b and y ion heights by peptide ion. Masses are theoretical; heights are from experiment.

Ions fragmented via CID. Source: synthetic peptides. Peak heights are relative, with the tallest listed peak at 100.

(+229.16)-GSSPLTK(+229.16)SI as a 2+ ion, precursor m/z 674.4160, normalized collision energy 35
287.192 9 b1
374.224 20 b2
444.292 4 y6²⁺
461.256 47 b3
487.808 1 y7²⁺
531.324 1 y8²⁺
558.308 2 b4
565.353 67 b7²⁺
576.392 22 y3
608.869 100 b8²⁺
677.440 2 y4
772.440 13 b6
790.524 9 y5
887.576 59 y6
974.608 24 y7
1061.640 15 y8

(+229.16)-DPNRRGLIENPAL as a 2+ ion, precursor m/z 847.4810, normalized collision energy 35
345.197 4 b1
640.867 6 b9²⁺
675.386 100 y12²⁺
697.889 4 b10²⁺
781.934 3 b12²⁺
826.467 2 y8
1349.765 2 y12

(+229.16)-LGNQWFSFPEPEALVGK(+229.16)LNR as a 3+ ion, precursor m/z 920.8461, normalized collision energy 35
343.254 3 b1
400.276 3 b2
402.246 2 y3
408.766 3 y5²⁺
458.301 2 y6²⁺
514.319 9 b3
550.361 21 y8²⁺
614.882 2 y9²⁺
642.377 27 b4
663.409 100 y10²⁺
727.930 3 y11²⁺
759.504 6 y4
776.456 53 y12²⁺
816.525 20 y5
828.457 21 b5
849.991 17 y13²⁺
893.507 13 y14²⁺
967.041 13 y15²⁺
975.525 16 b6
1028.678 9 y7
1060.081 10 y16²⁺
1062.557 22 b7
1099.715 8 y8
1180.146 3 b17²⁺
1181.131 13 y18²⁺
1209.625 41 b8
1228.757 3 y9
1236.688 4 b18²⁺
1293.710 17 b19²⁺
1325.810 26 y10
1435.721 22 b10
1454.853 4 y11
1551.906 18 y12
1661.816 3 b12
1698.974 1 y13
1786.006 2 y14

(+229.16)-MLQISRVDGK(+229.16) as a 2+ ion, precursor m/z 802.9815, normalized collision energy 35
361.211 8 b1
376.276 3 y1
433.297 79 y2
474.295 8 b2
479.789 2 b6²⁺
548.324 5 y3
586.837 38 b8²⁺
602.353 14 b3
615.347 3 b9²⁺
622.880 3 y9²⁺
647.393 6 y4
715.437 15 b4
890.526 7 y6
958.571 6 b6
1003.610 7 y7
1057.639 3 b7
1131.668 6 y8
1172.666 100 b8
1229.687 2 b9
1244.752 8 y9

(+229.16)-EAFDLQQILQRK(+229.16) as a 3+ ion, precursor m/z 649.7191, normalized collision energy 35
188.642 2 y1²⁺
266.692 1 y2²⁺
359.213 10 b1
376.276 31 y1
387.263 3 y4²⁺
430.250 6 b2
443.805 3 y5²⁺
507.835 5 y6²⁺
532.377 4 y2
571.864 10 y7²⁺
577.318 24 b3
628.406 100 y8²⁺
660.435 10 y3
685.919 7 y9²⁺
692.345 41 b4
759.454 4 y10²⁺
773.519 11 y4
786.441 20 b11²⁺
794.972 17 y11²⁺
805.429 8 b5
886.604 27 y5
933.488 6 b6
1014.662 3 y6
1061.547 4 b7
1142.721 13 y7

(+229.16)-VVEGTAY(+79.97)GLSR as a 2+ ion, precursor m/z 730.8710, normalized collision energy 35
262.151 9 y2
329.239 71 b1
375.235 3 y3
428.307 48 b2
432.257 11 y4
557.350 100 b3
614.371 13 b4
675.286 9 y5
715.419 14 b5
746.323 14 y6
786.456 18 b6
847.371 14 y7
904.392 83 y8
1029.486 12 b7
1033.435 17 y9
1086.507 14 b8
1132.503 70 y10
1199.591 21 b9
1286.623 17 b10

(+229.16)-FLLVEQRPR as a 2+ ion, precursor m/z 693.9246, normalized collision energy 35
272.172 9 y2
343.191 2 y5²⁺
377.239 16 b1
392.725 1 y6²⁺
428.273 2 y3
449.267 1 y7²⁺
490.323 19 b2
505.809 3 y8²⁺
556.331 37 y4
558.342 18 b7²⁺
603.407 25 b3
606.869 5 b8²⁺
685.374 100 y5
702.475 15 b4
784.442 10 y6
831.518 61 b5
897.526 10 y7
959.576 6 b6
1010.611 7 y8
1115.677 11 b7
1212.730 9 b8